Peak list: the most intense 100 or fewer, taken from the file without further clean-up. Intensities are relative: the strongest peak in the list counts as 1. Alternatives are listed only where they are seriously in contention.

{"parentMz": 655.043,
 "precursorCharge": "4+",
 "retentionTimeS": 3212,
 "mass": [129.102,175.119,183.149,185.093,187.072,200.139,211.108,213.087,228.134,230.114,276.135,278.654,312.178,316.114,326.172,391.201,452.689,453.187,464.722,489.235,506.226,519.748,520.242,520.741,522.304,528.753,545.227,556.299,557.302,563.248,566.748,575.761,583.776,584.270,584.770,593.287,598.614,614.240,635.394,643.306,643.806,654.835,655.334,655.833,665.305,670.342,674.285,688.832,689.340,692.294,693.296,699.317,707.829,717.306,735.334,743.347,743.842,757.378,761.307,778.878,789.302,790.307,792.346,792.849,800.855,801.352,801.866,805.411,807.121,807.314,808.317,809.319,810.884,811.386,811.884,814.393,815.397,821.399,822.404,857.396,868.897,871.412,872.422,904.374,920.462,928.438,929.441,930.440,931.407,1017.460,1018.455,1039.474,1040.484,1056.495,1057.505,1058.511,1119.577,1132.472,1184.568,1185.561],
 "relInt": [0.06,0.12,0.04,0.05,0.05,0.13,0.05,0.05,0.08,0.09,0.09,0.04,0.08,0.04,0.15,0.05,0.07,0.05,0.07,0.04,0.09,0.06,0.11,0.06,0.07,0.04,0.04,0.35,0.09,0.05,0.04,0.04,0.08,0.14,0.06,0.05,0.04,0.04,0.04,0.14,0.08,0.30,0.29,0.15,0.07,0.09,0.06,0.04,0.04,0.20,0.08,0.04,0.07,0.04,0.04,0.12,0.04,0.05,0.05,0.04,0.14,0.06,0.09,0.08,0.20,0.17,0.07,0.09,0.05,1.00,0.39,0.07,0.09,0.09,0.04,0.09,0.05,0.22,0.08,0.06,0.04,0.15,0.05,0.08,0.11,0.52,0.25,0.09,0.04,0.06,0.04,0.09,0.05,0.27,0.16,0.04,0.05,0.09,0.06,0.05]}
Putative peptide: KFDDGEDPLDAETQQGGGSNPFHR
Posterior probability: 0.99
Chemical formula: C110H161N33O42
Theoretical neutral mass: 2616.1477 Da
Share of listed intensity explained: 73%
Source protein: DnaJ homolog subfamily C member 3 (Dnajc3, Q9R0T3)
Position in protein: 457-480
Observed mass: 2616.143 Da
What each peak is:
175.119 → y1
185.093 → int DP-CO
187.072 → int GE
213.087 → int DP
230.114 → int TQ
278.654 → y4²⁺
312.178 → y2
316.114 → int DAE
326.172 → int DPL
391.201 → b3
452.689 → b8²⁺
453.187 → b8²⁺ isotope
464.722 → y9²⁺
506.226 → b4
519.748 → y10-H2O²⁺
520.242 → y10-NH3²⁺
520.741 → y10-NH3²⁺ isotope
528.753 → y10²⁺
545.227 → b5-H2O
556.299 → y4
557.302 → y4 isotope
563.248 → b5
566.748 → b10²⁺
583.776 → y11-H2O²⁺
584.270 → y11-NH3²⁺
584.770 → y11-NH3²⁺ isotope
643.306 → y12²⁺
643.806 → y12²⁺ isotope
670.342 → y5
674.285 → b6-H2O
692.294 → b6
693.296 → b6 isotope
699.317 → y13-NH3²⁺
707.829 → y13²⁺
717.306 → b13²⁺
743.347 → y14²⁺
743.842 → y14²⁺ isotope
757.378 → y6
789.302 → b7-H2O
790.307 → b7-H2O isotope
792.346 → y15-NH3²⁺
792.849 → y15-NH3²⁺ isotope
800.855 → y15²⁺
801.352 → y15²⁺ isotope
807.314 → b7
808.317 → b7 isotope
809.319 → b7 2nd isotope
814.393 → y7
815.397 → y7 isotope
857.396 → y16²⁺
871.412 → y8
872.422 → y8 isotope
904.374 → b8
928.438 → y9
929.441 → y9 isotope
930.440 → y9 2nd isotope
1017.460 → b9
1018.455 → b9 isotope
1039.474 → y10-NH3
1040.484 → y10-NH3 isotope
1056.495 → y10
1057.505 → y10 isotope
1058.511 → y10 2nd isotope
1132.472 → b10
1184.568 → y11

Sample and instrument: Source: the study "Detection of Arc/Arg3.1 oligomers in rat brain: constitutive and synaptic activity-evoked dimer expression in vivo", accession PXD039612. The sample derives from Rattus norvegicus. Digestion protease: trypsin. Acquisition details: instrument Orbitrap Exploris 480, fragmentation HCD.